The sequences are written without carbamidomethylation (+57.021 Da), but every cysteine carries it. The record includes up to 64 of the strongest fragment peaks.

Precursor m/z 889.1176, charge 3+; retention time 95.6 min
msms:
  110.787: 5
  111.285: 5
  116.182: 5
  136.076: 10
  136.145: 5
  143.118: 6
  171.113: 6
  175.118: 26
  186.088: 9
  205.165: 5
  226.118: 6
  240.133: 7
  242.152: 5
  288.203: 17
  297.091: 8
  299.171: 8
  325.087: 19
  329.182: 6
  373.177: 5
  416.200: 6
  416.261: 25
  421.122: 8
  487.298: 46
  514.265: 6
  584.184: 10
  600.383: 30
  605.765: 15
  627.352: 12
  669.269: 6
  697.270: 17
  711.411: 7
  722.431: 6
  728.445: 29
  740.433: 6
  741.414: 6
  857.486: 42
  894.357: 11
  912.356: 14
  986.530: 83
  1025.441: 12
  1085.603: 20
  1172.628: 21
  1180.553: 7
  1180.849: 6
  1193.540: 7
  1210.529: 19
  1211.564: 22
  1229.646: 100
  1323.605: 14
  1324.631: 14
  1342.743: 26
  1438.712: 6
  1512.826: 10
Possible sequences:
1. YCMQ[Deamidated]LSQIQGLIGSVEEQLAQLR (low)
Identified fragments: y11+ = 1229.646 | y8+ = 986.530 | y4+ = 487.298 | y7+ = 857.486 | y5+ = 600.383 | y6+ = 728.445 | y1+ = 175.118 | y12+ = 1342.743 | y3+ = 416.261 | y10+ = 1172.628 | y9+ = 1085.603 | b10+ = 1210.529 | y2+ = 288.203 | b5+ = 697.270 | b11+ = 1323.605 | b7+ = 912.356 | b8+ = 1025.441 | b7-H2O+ = 894.357 | b4+ = 584.184 | y14+ = 1512.826 | imm Y = 136.076 | int QG = 186.088 | int CMQ[Deamidated] = 421.122 | int IQG = 299.171 | y6-NH3+ = 711.411 | int GL = 171.113 | a5+ = 669.269 | int GL-CO = 143.118 | int LSQ = 329.182 | int QI = 242.152

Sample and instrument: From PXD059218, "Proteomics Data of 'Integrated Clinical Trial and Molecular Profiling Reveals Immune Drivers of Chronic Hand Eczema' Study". Sample from Homo sapiens. Sample conditions: material: skin. Peptides were generated by digestion with trypsin. Acquisition: HCD on Orbitrap Exploris 480.